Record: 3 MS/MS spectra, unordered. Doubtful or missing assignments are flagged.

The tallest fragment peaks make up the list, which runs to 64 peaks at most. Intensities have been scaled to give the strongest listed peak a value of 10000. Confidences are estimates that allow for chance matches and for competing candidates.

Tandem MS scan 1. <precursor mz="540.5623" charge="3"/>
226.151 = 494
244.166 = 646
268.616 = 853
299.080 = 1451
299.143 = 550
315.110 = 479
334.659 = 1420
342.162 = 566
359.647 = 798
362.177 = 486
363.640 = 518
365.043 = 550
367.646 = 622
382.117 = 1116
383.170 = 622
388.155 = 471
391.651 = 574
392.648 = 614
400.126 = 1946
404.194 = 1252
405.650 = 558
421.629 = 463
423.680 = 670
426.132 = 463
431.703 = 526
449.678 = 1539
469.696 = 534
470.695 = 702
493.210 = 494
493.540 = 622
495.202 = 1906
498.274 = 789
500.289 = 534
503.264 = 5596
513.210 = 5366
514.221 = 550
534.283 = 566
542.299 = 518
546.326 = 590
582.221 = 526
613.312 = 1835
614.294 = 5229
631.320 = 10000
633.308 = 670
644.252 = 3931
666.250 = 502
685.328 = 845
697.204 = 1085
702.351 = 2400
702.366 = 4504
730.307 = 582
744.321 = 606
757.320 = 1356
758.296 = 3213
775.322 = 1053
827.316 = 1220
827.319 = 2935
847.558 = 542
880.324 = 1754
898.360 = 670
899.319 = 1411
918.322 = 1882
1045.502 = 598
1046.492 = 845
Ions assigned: no assignments
Best match: no reliable match

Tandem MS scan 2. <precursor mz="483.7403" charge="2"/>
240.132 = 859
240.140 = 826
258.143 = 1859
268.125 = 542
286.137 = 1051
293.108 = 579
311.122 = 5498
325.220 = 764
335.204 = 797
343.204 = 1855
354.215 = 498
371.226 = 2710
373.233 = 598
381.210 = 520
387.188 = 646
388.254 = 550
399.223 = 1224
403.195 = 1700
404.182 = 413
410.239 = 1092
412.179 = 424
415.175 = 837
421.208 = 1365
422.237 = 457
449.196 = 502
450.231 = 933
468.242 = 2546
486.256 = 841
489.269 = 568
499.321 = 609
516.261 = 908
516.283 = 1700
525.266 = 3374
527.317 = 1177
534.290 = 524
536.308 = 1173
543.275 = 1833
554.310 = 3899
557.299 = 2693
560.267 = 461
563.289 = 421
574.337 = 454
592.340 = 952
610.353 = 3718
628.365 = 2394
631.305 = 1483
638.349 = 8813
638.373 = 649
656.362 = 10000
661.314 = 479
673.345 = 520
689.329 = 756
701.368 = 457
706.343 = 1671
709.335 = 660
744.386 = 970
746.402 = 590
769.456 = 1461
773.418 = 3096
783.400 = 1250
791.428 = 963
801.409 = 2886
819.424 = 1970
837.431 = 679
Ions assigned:
m/z 311.122: y2
m/z 709.335: y6
m/z 837.431: y7
m/z 258.143: b2
m/z 371.226: b3
m/z 486.256: b4
m/z 543.275: b5
m/z 656.362: b6
m/z 819.424: b7
m/z 293.108: y2-18
m/z 240.132: b2-18
m/z 468.242: b4-18
m/z 525.266: b5-18
m/z 638.349: b6-18
m/z 801.409: b7-18
m/z 628.365: a6
m/z 791.428: a7
m/z 286.137: LDG internal
m/z 399.223: LDGL internal
Best match: EKLDGLYE, very high

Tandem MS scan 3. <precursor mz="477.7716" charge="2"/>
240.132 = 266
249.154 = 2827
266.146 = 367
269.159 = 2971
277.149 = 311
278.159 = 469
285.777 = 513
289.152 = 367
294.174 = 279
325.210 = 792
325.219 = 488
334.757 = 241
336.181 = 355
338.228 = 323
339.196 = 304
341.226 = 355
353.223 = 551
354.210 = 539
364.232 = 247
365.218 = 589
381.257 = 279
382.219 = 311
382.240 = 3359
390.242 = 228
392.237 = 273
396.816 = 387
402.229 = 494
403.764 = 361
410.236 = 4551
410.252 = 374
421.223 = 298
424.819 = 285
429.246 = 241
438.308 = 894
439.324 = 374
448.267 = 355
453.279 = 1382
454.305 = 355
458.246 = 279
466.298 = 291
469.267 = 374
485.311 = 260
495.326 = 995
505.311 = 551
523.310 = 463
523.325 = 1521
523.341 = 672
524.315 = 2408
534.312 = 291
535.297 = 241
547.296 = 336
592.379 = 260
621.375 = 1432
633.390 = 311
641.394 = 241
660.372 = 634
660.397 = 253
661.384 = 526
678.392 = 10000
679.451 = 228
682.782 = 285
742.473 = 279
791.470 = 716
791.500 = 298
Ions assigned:
m/z 269.159: y2
m/z 382.240: y3
m/z 453.279: y4
m/z 524.315: y5
m/z 621.375: y6
m/z 678.392: y7
m/z 791.470: y8
m/z 277.149: b2
m/z 364.232: y3-18
m/z 249.154: a2
m/z 240.132: PAA internal
m/z 466.298: PAALL internal
Best match: YLGPAALLH, very high

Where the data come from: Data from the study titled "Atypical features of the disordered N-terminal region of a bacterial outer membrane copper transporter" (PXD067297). Organism(s): Caulobacter vibrioides NA1000. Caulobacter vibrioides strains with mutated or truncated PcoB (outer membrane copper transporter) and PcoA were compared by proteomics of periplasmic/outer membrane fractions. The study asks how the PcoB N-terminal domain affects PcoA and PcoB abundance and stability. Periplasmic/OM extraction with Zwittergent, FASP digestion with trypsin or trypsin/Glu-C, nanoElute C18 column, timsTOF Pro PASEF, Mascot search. Sample conditions: strain: NA1000; medium: PYE. The digest was prepared with trypsin. Recorded on timsTOF Pro.